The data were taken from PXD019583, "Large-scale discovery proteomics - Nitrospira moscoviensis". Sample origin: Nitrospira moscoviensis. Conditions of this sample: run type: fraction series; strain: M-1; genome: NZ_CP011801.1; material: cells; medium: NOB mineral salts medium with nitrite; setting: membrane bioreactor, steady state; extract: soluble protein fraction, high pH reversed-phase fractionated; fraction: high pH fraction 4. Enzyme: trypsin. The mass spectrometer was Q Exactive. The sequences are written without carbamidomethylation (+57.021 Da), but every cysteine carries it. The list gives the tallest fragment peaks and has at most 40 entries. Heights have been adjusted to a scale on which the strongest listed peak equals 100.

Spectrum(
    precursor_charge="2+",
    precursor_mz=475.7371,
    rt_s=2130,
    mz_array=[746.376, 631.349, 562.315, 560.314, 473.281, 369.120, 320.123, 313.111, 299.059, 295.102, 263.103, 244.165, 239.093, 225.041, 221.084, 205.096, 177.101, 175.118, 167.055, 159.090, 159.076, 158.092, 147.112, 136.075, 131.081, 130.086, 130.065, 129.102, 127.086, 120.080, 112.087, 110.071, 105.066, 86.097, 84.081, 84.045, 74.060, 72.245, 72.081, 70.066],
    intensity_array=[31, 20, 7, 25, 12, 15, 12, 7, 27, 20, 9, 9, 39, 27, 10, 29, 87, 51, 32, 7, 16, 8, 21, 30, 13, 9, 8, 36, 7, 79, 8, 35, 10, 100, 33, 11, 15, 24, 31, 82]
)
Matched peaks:
ion	m/z
y1 +R	175.12
y4 +ALN	473.28
y5 +S	560.31
y6 +A	631.35
y7 +D	746.38
b2 +GF	205.10
b3 +D	320.12
y1-NH3	158.09
a2	177.10
internal AS-CO	131.08
internal AS	159.08
internal FD	263.10
L/I immonium	86.10
R-NH3 immonium	112.09
F immonium	120.08
Plausible peptides: {"GFDASALNR": "secure"}
Formula: C40H63N13O14; Calculated monoisotopic mass: 949.4617 Da; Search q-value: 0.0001; Species: Nitrospira moscoviensis; Neutral mass: 949.460 Da; Order not shown by the fragments: G1-F2, A6-N8